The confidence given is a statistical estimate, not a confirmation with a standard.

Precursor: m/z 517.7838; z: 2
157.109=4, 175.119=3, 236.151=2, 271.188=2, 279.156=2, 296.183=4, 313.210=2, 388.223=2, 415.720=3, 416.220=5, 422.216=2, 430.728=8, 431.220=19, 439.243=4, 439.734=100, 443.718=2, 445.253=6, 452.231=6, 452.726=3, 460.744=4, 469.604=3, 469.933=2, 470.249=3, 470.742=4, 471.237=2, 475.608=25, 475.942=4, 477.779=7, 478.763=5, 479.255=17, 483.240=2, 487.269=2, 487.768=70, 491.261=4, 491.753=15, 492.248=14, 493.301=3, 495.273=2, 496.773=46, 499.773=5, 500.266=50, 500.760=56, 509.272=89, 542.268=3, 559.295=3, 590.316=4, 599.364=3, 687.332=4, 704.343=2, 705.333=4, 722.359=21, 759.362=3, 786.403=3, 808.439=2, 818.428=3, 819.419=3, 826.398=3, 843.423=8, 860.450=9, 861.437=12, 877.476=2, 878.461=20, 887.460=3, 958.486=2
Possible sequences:
  RRYNGGVGR, 99%
Monoisotopic mass: 1033.5530 Da
Intensity explained: 45%
Backbone bonds with an ion: 5 of 8
From protein: Large ribosomal subunit protein uL22 (RPL17, P18621)
Taxon: Homo sapiens
Observed mass: 1033.553 Da
Annotation: 157.11: y1-H2O, 175.12: y1, 296.18: b2-NH3, 313.21: b2, 422.22: b8-NH3²⁺, 430.73: b8²⁺, 431.22: y8-NH3²⁺, 439.73: y8²⁺, 445.25: y5, 509.27: precursor-NH3²⁺, 542.27: y6-NH3, 559.30: y6, 590.32: b4, 687.33: b6-NH3, 705.33: y7-NH3, 722.36: y7, 786.40: b7-NH3, 843.42: b8-NH3, 860.45: b8, 861.44: y8-NH3, 878.46: y8

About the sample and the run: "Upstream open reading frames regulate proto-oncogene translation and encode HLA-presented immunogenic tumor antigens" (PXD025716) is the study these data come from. The sample was sourced from Homo sapiens. The sample: material: CD34-enriched hematopoietic progenitor cells from mobilized blood; clinical group: benign (no hematological malignancy); extract: HLA class I peptides (W6/32 immunoaffinity); method: nano-LC-MS/MS, Orbitrap Fusion Lumos, CID, positive. No protease was used to prepare these peptides. Fragmentation: CID.